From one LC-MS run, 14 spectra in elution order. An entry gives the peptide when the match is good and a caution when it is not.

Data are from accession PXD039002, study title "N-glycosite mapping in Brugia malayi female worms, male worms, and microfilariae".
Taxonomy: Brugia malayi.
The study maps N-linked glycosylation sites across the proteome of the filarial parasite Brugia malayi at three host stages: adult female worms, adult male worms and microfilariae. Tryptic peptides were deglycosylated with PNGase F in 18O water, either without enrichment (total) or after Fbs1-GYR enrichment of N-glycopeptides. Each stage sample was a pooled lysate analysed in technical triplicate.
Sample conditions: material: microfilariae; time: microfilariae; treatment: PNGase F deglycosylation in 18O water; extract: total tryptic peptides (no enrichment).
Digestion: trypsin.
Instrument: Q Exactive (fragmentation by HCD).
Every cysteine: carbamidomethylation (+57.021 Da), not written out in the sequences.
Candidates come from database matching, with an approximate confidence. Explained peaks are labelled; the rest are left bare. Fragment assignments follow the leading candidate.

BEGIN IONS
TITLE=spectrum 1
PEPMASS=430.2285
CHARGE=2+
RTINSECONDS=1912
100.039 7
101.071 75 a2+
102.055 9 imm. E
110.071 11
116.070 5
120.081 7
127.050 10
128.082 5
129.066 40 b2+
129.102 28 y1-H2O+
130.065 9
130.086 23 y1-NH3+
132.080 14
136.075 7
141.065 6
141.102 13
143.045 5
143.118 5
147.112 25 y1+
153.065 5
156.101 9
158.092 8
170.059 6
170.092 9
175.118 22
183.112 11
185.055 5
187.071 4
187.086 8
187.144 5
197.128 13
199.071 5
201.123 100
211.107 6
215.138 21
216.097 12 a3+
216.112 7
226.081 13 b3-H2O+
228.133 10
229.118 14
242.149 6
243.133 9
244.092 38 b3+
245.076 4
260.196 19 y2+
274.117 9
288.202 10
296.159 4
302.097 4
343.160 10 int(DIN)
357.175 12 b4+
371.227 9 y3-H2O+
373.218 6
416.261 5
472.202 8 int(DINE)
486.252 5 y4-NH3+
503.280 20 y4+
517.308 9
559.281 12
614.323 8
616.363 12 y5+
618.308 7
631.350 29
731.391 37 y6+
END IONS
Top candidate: GADINELK
Estimated probability: 85%
Calculated mass: 858.4447 Da
Protein match: Sodium/potassium-transporting ATPase subunit alpha (bma-eat-6, A0A0K0J331)
Residues the ladder does not order: G1-A2, N5-E6

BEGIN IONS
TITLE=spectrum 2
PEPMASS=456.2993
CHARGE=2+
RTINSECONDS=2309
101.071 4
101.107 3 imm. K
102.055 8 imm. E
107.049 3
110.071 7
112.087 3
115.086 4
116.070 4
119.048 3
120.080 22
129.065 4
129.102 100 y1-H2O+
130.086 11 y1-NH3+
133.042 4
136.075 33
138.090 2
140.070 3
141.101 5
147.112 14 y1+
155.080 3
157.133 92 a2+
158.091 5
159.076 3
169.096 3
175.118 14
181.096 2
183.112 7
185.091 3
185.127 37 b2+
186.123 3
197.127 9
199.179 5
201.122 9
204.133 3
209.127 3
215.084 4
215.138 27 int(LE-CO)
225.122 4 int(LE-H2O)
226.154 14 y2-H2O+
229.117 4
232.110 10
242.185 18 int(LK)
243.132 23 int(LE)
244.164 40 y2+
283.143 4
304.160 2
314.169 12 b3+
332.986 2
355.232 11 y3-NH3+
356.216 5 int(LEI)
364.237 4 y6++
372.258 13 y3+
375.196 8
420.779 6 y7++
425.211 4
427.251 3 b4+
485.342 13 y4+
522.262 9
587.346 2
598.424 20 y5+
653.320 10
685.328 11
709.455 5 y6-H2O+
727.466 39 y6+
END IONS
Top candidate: ALEILKPK
Estimated probability: 99%
Calculated mass: 910.5852 Da
Protein match: Cytosol aminopeptidase domain-containing protein (Bma-lap-2, A0A4E9FSX9)
Residues the ladder does not order: none

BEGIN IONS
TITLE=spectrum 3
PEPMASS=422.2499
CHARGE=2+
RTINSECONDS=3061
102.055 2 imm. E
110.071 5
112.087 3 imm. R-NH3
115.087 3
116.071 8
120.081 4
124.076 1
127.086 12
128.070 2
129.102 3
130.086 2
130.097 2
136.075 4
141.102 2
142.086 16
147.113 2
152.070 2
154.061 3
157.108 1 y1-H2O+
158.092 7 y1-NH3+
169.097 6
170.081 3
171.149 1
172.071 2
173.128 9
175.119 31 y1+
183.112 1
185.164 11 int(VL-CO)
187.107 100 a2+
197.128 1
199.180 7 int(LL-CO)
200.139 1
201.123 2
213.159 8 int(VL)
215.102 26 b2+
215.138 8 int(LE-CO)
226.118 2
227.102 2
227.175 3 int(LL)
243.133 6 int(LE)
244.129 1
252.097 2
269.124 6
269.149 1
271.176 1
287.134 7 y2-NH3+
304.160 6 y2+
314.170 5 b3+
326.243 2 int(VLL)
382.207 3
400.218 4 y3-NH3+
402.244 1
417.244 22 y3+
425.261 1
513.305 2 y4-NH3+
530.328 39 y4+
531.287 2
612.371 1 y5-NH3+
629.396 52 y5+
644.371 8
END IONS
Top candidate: DVVLLER
Estimated probability: 90%
Calculated mass: 842.4862 Da
Protein match: Bm6398, isoform b (Bm6398, A0A0J9XUJ1)
Residues the ladder does not order: D1-V2

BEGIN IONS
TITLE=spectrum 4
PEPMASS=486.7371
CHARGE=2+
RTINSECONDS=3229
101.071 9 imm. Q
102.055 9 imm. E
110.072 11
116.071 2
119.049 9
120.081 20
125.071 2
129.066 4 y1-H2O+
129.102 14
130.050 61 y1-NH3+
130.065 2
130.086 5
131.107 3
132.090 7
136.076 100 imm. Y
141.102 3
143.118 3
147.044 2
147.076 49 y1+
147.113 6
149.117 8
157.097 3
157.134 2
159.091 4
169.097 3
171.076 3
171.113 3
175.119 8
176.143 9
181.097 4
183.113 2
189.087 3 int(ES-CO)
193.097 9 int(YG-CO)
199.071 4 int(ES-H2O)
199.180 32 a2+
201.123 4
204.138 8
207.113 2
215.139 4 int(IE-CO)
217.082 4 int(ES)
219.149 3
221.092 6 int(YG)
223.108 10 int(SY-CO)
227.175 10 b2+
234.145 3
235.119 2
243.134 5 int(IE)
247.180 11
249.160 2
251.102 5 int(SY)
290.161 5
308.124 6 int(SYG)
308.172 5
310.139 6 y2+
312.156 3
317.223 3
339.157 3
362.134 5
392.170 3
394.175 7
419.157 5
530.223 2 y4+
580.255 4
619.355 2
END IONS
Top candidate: LIESYGYQ
Estimated probability: 35%

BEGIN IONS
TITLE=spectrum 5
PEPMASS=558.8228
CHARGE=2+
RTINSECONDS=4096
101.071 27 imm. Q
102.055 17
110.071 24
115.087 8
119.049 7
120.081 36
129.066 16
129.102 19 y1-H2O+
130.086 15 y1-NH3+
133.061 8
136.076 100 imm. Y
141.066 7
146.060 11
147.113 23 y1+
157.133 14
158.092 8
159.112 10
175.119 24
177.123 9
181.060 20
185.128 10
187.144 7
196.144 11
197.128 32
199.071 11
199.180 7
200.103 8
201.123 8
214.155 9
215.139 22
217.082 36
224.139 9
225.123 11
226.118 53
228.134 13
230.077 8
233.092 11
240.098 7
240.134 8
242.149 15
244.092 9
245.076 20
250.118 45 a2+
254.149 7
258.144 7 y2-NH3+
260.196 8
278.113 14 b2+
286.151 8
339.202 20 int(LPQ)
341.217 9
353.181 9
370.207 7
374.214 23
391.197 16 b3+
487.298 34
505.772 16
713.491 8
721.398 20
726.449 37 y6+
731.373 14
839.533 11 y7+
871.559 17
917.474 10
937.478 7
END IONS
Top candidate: NYLPQILQK
Estimated probability: 40%

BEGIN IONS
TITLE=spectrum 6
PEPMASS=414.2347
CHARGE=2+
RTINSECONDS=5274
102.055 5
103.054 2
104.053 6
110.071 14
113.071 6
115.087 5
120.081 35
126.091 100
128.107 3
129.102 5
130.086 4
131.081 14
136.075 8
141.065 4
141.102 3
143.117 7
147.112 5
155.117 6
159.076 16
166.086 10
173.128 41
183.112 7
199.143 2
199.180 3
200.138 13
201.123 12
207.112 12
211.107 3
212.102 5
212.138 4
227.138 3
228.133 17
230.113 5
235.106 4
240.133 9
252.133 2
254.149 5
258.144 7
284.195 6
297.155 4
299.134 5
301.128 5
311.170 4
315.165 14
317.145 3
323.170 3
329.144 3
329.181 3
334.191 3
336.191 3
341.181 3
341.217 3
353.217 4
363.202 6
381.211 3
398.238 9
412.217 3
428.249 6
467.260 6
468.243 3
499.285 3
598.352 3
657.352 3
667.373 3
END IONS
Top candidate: unknown

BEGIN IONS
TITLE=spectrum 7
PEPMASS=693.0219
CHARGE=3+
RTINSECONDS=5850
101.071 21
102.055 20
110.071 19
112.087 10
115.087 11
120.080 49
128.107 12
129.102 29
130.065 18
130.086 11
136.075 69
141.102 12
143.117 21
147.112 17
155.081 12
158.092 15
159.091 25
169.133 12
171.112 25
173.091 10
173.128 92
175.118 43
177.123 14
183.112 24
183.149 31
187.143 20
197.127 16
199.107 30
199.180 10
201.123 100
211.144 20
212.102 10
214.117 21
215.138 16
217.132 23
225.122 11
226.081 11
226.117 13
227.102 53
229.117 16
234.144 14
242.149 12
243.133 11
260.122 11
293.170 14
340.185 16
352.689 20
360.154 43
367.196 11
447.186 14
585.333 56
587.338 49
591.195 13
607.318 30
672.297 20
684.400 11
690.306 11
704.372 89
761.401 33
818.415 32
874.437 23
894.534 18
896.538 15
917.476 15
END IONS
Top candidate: no peptide assigned

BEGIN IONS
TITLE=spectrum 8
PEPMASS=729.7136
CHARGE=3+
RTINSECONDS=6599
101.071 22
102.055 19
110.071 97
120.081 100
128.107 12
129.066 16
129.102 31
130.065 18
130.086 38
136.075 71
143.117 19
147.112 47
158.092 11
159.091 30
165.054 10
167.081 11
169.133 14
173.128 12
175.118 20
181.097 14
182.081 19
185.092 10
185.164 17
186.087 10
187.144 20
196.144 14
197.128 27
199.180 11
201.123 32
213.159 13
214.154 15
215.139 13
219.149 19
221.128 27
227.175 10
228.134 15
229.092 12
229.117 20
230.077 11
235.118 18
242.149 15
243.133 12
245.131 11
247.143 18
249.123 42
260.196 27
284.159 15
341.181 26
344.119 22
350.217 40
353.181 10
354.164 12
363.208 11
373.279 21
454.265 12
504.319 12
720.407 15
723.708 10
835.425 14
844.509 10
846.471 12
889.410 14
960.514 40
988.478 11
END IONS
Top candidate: none found

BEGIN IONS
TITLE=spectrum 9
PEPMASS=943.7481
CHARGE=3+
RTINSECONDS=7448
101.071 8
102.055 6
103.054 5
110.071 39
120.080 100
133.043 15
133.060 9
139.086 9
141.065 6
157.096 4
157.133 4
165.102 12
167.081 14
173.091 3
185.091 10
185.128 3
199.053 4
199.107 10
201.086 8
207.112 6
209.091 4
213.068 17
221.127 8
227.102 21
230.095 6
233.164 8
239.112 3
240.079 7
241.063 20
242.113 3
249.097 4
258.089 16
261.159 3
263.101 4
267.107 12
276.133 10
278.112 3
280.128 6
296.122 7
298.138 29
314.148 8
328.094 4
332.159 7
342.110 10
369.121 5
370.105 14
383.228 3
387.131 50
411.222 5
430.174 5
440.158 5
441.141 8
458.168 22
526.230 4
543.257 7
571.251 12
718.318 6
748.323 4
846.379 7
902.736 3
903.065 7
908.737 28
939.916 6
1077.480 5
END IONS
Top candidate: unidentified

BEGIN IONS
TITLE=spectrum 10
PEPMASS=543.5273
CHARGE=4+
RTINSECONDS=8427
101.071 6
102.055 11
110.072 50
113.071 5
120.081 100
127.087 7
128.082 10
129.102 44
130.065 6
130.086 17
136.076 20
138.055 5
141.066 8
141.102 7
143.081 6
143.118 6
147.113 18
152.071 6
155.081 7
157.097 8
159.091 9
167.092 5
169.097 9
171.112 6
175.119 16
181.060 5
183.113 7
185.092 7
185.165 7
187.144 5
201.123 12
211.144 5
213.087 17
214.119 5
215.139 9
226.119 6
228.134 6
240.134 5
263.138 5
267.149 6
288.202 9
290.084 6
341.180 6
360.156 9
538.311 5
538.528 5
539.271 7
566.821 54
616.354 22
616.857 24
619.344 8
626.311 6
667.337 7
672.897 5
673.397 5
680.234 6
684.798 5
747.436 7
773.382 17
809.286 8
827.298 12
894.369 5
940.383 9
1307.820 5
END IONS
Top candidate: no reliable match

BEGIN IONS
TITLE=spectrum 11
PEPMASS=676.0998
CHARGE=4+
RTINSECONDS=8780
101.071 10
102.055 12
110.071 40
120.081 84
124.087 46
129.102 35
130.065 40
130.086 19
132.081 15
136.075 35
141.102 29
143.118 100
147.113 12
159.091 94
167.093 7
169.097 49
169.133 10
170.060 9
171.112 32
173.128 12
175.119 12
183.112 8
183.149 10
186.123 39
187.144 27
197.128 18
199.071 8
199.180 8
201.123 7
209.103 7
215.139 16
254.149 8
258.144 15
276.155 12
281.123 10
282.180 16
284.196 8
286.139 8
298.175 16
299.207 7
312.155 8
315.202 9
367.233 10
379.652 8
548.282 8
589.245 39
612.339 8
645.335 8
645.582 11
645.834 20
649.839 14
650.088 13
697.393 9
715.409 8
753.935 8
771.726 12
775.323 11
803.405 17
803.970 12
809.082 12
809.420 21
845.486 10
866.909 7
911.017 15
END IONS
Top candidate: no reliable match

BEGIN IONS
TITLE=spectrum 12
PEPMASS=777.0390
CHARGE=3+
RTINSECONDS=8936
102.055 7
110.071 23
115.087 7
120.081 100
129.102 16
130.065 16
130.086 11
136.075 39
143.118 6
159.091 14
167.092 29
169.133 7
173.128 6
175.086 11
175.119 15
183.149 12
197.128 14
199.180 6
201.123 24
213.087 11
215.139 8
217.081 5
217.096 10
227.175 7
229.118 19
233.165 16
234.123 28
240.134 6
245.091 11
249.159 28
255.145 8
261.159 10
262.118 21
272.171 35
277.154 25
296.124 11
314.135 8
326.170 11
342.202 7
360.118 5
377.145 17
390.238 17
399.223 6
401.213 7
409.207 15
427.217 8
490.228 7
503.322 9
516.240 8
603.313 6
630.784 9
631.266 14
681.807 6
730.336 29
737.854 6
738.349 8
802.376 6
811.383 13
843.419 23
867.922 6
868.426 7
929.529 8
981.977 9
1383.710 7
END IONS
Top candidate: no confident match

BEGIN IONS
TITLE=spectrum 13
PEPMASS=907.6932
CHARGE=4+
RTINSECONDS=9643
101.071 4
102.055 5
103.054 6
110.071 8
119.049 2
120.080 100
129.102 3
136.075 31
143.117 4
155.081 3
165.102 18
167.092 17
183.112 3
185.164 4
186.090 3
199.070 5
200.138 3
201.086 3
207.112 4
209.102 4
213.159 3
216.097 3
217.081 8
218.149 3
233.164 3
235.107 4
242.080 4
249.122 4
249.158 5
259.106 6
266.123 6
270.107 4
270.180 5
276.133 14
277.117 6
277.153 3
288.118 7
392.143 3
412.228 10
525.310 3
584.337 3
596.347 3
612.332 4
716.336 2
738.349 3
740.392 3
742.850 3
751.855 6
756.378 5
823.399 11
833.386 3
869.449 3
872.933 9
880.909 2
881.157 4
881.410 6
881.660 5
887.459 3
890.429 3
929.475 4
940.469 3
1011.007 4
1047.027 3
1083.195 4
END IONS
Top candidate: no peptide assigned

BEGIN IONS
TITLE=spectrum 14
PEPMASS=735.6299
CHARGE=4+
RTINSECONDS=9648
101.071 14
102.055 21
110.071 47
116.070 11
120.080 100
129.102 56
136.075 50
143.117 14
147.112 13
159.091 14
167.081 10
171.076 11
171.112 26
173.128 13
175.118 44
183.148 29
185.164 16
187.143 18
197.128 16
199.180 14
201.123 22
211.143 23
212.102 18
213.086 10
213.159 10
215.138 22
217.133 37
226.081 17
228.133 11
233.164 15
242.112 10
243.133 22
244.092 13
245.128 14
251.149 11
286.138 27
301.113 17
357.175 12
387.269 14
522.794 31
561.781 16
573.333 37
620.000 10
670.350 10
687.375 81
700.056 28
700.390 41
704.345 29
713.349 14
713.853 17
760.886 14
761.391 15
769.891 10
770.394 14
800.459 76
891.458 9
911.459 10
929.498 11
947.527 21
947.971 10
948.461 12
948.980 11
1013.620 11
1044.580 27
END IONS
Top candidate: unknown